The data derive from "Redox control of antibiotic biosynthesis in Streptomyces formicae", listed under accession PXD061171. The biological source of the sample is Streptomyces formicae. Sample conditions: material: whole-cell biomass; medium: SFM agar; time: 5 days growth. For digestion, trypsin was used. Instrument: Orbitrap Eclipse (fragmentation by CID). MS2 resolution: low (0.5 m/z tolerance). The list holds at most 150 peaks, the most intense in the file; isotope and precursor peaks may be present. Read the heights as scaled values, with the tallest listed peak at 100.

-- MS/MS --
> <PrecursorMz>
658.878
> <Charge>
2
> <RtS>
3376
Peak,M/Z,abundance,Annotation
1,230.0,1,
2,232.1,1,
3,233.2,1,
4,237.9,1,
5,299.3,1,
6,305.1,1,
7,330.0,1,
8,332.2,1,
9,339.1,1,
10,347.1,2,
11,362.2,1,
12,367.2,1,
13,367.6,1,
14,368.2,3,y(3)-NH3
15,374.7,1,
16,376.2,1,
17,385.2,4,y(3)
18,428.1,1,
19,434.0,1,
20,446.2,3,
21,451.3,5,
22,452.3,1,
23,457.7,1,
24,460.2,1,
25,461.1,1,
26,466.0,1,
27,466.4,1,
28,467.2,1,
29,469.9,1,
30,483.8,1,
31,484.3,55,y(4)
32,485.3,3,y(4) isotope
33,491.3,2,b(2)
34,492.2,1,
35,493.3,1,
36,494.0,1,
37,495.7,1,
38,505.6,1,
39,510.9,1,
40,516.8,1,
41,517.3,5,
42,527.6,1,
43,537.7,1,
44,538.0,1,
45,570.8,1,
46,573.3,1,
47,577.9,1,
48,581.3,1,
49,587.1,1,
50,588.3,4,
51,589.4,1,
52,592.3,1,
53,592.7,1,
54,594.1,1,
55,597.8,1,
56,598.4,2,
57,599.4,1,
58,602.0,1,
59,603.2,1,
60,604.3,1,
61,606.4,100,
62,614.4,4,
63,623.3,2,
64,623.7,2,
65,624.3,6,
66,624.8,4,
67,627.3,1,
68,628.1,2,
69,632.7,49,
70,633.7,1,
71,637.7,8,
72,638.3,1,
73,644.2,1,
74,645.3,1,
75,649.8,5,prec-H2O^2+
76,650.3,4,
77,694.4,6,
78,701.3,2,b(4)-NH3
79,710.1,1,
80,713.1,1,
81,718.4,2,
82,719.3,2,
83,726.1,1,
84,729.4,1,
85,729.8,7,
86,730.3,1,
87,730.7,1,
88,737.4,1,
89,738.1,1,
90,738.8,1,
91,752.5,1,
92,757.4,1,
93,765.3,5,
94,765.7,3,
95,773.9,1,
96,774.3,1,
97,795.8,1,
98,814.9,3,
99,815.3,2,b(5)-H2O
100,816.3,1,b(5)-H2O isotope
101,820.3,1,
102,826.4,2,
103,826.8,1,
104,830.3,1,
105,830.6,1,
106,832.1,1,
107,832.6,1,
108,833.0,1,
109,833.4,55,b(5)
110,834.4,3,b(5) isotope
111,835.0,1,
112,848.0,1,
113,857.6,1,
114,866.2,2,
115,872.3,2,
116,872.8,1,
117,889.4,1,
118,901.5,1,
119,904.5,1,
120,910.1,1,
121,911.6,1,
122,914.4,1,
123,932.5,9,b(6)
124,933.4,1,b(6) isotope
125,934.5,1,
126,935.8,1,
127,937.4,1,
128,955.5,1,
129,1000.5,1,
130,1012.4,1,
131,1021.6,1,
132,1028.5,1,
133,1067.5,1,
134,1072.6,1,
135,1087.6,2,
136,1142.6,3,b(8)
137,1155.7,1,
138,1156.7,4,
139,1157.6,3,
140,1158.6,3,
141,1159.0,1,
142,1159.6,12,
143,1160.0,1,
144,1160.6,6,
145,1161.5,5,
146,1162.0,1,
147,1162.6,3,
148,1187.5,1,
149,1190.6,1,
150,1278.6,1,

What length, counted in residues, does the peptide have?
9 amino acid residues.

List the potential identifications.
[TMTpro]-GEINDVPIR (0.99)

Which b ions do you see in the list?
b2, b5, b6 and b8.